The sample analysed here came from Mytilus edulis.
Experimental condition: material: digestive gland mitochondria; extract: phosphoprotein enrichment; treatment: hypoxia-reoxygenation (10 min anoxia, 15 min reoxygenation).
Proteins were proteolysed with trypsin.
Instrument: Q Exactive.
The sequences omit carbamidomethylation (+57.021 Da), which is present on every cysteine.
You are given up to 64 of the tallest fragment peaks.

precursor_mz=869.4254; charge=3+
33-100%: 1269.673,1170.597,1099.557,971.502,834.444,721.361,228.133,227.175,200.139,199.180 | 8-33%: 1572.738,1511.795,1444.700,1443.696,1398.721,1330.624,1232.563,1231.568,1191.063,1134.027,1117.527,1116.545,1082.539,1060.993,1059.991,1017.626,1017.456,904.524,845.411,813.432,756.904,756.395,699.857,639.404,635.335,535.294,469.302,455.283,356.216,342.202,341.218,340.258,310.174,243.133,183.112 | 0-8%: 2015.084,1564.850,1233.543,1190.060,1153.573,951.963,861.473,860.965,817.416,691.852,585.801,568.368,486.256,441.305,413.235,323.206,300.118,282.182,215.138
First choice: NLLFTDTTQELVDVGDRDTYYK - confident
Modifications: none | Theoretical neutral mass: 2605.2548 Da | Precursor mass error: -0.2 ppm | Cleavages seen: 12 of 21 | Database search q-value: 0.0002 | Measured neutral mass: 2605.254 Da | Order not shown by the fragments: N1-L2, T5-D6, T7-Q9, G15-D16, R17-Y20, Y21-K22
Matched peaks:
- 200.139: a2
- 228.133: b2
- 310.174: y2
- 323.206: b3-H2O
- 341.218: b3
- 342.202: internal-ELV
- 845.411: y6
- 951.963: y16++
- 1017.456: y8
- 1059.991: y18++
- 1116.545: y9
- 1190.060: y20++
- 1231.568: y10
- 1232.563: y10 13C
- 1330.624: y11
- 1443.696: y12
- 1444.700: y12 13C
- 1572.738: y13
Probably mixed in: LILEVAQHLGENFVR, charge 2, m/z 869.49; its peaks: b2 227.175, b3 340.258, b4 469.302, y4 535.294, b5 568.368, b6 639.404, y6 721.361, y7 834.444, b8 904.524, y8 971.502, y9 1099.557, y10 1170.597, y11 1269.673, y13 1511.795